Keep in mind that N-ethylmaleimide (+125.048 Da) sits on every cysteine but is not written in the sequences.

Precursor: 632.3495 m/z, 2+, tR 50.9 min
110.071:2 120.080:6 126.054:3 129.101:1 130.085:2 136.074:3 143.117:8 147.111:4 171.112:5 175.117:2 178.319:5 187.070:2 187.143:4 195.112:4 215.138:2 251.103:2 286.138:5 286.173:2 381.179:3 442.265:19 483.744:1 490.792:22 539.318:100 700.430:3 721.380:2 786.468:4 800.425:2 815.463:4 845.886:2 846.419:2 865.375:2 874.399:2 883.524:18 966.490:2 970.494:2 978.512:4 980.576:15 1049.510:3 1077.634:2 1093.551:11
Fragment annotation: 129.101 y1-H2O, 130.085 y1-NH3, 147.111 y1, 187.070 b2, 195.112 internal PP, 381.179 b4, 442.265 y9++, 490.792 y10++, 539.318 y11++, 786.468 y8, 846.419 b9, 883.524 y9, 980.576 y10, 1077.634 y11
ID: ADPPPPLSAASIK
Est. probability: 99%
Other contenders: n/a
Chemical formula: C57H94N14O18
Precursor mass error: -2.1 ppm
Matched intensity: 70%
Backbone bonds with an ion: 6 of 12
Precursor neutral mass: 1262.684 Da
Residues whose order the peaks leave open: A1-D2, P6-A9, A10-I12
Apparently also in the isolation window: AVDYDLQAQLK (2+), giving 171.112 b2, 286.138 b3, 700.430 y6, 815.463 y7, 1093.551 y9

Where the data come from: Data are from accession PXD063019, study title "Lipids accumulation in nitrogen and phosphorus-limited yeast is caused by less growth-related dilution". The study's record names Yarrowia lipolytica and Rhodotorula toruloides. Experimental condition: strain: IFO0880; material: cells; method: label-free data-dependent acquisition, Orbitrap Fusion Lumos. Enzymatic digestion was performed using trypsin. The experiment used HCD for fragmentation.